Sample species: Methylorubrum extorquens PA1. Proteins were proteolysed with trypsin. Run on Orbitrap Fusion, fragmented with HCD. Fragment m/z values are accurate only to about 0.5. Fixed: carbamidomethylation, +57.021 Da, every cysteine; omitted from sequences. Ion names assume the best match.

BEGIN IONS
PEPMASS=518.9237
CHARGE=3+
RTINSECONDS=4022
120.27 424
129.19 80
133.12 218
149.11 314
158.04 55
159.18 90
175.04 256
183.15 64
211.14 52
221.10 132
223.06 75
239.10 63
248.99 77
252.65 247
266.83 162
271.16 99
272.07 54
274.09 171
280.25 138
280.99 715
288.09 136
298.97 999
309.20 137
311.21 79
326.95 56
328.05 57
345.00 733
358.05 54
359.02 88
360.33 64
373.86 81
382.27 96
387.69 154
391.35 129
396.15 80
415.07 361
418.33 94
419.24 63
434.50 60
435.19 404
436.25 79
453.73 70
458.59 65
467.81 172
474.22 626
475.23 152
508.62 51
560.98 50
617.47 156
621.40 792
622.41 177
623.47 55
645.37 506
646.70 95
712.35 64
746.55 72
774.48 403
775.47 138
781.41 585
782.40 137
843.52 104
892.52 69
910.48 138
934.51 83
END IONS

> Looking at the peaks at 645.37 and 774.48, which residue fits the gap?
Observed 129.11, residue mass 129.04, matched to glutamate (E).

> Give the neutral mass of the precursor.
Computed: 1553.749 Da. Method: (m/z − 1.00728) × 3.

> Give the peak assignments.
mz,ion
175.04,y1+
274.09,y2+
345.00,y3+
474.22,y4+
621.40,y5+
311.21,y5++
781.41,y6+
391.35,y6++
910.48,y7+
560.98,y9++
712.35,y11++
288.09,b2+
435.19,b3+
266.83,b4++
645.37,b5+
774.48,b6+
387.69,b6++
934.51,b7+
467.81,b7++
158.04,y1-NH3+
382.27,y6-H2O++
271.16,b2-NH3+
120.27,Imm-F
436.25,b3+ 13C
475.23,y4+ 13C
622.41,y5+ 13C
775.47,b6+ 13C
782.40,y6+ 13C

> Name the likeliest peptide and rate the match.
MRFPLECFEAVR
Probability: 0.99

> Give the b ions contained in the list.
b2, b3, b4, b5, b6 and b7.

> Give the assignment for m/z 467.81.
Peak at m/z 467.81, assigned b7++: the first 7 residues (MRFPLEC), charge 2+.